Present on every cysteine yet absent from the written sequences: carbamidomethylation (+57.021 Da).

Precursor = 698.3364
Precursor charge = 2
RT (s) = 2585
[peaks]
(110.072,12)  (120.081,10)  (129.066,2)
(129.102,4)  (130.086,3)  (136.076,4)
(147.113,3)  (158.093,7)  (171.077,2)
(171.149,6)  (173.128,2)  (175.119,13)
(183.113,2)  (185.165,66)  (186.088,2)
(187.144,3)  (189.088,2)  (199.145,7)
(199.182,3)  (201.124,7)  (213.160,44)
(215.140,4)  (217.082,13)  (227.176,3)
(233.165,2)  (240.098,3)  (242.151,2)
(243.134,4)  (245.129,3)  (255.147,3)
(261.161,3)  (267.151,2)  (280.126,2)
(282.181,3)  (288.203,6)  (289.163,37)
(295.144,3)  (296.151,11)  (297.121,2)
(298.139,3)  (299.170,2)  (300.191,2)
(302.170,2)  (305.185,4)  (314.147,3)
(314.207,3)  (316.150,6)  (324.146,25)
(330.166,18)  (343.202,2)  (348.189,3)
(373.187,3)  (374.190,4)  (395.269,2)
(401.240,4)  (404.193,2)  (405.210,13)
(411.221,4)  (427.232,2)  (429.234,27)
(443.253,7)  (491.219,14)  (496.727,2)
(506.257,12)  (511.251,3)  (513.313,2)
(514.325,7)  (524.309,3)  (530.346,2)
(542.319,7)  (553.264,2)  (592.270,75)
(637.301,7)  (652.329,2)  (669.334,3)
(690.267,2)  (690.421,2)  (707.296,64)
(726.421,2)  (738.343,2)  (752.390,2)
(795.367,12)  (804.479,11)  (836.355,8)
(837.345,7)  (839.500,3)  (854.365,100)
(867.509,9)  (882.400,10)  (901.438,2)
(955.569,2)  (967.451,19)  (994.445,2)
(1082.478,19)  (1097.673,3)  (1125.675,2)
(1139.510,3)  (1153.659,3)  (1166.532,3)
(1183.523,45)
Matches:
* IVTDIFN[Deamidated]TSDGGR [90%]
Mods: deamidation on N7
Elemental formula: C59H94N16O23
Mass error: -6.8 ppm
Protein: 5-hydroxytryptamine receptor 2C (HTR2C, P28335)
Location: 33-45
Residues whose order the peaks leave open: I1-V2
Ions assigned:
175.119  y1
289.163  y3
404.193  y4
491.219  y5
592.270  y6
707.296  y7
854.365  y8
967.451  y9
1082.478  y10
1183.523  y11
213.160  b2
314.207  b3
429.234  b4
542.319  b5
158.093  y1-NH3
690.267  y7-NH3
836.355  y8-H2O
837.345  y8-NH3
411.221  b4-H2O
524.309  b5-H2O
185.165  a2
401.240  a4
514.325  a5
171.077  int(TS-H2O)
173.128  int(VT-CO)
183.113  int(VT-H2O)
189.088  int(TS)
201.124  int(VT)
217.082  int(TD)
233.165  int(IF-CO)
261.161  int(IF)
298.139  int(VTD-H2O)
316.150  int(VTD)
330.166  int(TDI)
120.081  immonium F

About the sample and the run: Sample from Homo sapiens. Fragmented using HCD.